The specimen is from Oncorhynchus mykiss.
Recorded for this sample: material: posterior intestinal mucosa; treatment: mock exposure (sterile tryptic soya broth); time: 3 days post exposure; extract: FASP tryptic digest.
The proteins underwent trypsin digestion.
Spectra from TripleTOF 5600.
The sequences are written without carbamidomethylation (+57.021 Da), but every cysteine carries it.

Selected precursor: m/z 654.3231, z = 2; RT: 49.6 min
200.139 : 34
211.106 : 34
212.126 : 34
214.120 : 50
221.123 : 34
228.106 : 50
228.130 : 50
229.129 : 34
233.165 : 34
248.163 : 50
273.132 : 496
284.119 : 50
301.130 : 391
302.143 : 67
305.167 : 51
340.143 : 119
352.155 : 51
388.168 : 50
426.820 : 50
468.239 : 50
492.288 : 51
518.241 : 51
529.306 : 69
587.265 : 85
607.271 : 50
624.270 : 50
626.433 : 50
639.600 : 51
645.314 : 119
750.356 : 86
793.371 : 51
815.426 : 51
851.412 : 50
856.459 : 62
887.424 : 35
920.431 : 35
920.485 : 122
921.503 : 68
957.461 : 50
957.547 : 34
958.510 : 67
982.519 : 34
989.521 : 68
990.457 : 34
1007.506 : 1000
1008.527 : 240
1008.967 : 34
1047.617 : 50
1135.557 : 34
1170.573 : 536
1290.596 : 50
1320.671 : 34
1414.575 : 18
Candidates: {"HYSGLEEAVFR": 0.90}
Modifications: none
Monoisotopic mass: 1306.6306 Da
Mass error: +0.8 ppm
Explained intensity: 55%
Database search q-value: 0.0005
Peaks accounted for:
273.132 a2
301.130 b2
305.167 y2-NH3
388.168 b3
492.288 y4
645.314 p-H2O++
920.485 y8
989.521 y9-H2O
1007.506 y9
1170.573 y10